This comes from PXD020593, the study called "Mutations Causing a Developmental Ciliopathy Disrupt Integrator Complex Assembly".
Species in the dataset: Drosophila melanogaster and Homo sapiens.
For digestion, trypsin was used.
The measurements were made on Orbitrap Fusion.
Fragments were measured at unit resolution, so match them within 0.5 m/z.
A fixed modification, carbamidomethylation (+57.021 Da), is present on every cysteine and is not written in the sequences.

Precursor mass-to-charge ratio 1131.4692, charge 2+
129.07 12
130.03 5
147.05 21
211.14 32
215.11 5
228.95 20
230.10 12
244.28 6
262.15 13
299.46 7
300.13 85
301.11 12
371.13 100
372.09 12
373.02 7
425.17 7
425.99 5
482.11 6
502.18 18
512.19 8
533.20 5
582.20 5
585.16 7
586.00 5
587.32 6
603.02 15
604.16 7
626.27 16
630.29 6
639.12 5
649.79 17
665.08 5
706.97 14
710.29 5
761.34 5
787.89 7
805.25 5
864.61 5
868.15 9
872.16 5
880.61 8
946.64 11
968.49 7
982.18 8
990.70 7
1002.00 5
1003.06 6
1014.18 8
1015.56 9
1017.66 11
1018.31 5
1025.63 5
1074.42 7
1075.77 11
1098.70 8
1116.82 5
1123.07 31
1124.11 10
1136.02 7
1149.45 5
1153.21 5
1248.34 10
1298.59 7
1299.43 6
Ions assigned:
129.07,y1-H2O
147.05,y1
211.14,b2-H2O
228.95,b2
262.15,y2
300.13,b3
371.13,b4
372.09,b4 iso1
425.17,y3
502.18,b5
512.19,y4
585.16,b6-H2O
626.27,y5
649.79,y10^2
946.64,y15^2
1017.66,y17^2
1074.42,b10-H2O
1248.34,b11
1298.59,y10
1299.43,y10 iso1
Putative peptide: [Acetyl]-SVAAMTMDDQRPCMNSYDK (0.99)
Modifications: acetylation on the N-terminus | Molecular formula: C90H144N26O34S4 | Calculated monoisotopic mass: 2260.9221 Da | Precursor error: +0.8 ppm | Explained intensity: 56% | Bond coverage: 11 of 18 | Protein match: Pre-mRNA-splicing regulator female-lethal(2)D (fl(2)d, Q9Y091) | Residues: 2-20 | Measured neutral mass: 2260.924 Da | Order not shown by the fragments: S1-V2, T6-D9, Q10-R11, P12-M14